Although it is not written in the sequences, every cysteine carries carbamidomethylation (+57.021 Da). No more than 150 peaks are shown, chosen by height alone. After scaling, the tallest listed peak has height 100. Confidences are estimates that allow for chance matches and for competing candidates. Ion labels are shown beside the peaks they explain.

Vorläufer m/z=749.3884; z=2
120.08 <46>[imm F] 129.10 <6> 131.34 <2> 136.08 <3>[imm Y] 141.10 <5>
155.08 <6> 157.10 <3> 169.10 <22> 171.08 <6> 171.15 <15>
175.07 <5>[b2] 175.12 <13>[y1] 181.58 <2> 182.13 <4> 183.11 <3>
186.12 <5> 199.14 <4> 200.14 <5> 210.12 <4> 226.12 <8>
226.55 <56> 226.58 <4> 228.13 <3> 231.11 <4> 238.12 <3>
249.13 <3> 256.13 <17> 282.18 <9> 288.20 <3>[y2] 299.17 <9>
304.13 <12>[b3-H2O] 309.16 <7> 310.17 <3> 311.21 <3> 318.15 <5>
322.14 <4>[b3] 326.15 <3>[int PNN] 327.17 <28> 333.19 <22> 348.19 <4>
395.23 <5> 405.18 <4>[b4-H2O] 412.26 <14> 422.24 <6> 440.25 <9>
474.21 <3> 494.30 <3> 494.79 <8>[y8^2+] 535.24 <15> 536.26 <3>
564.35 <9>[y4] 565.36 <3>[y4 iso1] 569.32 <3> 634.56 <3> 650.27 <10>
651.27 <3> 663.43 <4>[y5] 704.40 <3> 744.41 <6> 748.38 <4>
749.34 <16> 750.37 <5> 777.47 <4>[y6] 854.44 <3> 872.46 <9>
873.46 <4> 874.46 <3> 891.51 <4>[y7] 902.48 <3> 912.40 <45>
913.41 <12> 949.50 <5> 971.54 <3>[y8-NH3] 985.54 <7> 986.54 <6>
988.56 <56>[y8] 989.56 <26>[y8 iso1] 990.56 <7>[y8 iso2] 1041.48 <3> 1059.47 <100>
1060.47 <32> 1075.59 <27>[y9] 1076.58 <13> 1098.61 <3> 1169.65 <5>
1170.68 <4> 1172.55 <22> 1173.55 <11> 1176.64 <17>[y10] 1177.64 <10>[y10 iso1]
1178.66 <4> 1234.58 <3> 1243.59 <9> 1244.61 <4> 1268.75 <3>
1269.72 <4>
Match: SSFTSPNNVYILR (confidence 0.99)
Calculated monoisotopic mass: 1496.7623 Da
Precursor mass error: -0.1 ppm
Explained intensity: 28%
Bonds covered: 10 of 12
Observed mass: 1496.762 Da
Stretches of unproven order: Y10-I11
Probably mixed in: TGPAIFYVDSDGTR, charge 2, m/z 749.86; its peaks: b3 256.13, b4 327.17, y3 333.19, b5 440.25, y5 535.24, y6 650.27, y7 749.34, y8 912.40, y9 1059.47, y10 1172.55, y11 1243.59

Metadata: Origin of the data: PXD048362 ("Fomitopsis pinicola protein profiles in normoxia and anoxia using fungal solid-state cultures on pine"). organism=Fomitopsis pinicola. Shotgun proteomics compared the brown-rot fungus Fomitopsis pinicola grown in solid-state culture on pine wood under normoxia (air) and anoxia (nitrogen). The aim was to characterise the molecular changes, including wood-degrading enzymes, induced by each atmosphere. Protein digestion was performed with trypsin. Instrument | Orbitrap Exploris 480.